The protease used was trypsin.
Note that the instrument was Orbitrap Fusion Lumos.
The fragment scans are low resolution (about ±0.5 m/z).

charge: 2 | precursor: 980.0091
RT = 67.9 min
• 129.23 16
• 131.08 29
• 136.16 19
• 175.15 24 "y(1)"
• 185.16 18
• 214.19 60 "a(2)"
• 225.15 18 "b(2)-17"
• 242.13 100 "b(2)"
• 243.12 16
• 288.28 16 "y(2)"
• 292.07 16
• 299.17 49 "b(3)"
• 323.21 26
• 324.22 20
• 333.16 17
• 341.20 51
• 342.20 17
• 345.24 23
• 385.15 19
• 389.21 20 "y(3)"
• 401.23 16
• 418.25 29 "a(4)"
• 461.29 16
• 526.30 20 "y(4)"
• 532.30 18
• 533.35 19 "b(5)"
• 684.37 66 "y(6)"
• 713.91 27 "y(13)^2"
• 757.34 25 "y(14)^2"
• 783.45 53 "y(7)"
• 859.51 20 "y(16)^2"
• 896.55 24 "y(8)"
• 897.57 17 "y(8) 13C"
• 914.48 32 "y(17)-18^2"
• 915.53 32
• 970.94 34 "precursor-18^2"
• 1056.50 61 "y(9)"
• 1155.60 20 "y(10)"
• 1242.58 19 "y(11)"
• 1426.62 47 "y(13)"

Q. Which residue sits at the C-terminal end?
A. R (arginine).

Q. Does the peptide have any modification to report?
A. Yes, it carries carbamidomethylation on C10.

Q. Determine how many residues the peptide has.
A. 18 residues.

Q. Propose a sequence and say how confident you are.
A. LQGFSPSSVC(cam)IVGTHTLR [almost certain]

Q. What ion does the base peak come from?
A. That's b(2) at m/z 242.13, in other words the first 2 residues (LQ), charge 1+.

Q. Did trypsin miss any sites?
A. There are none.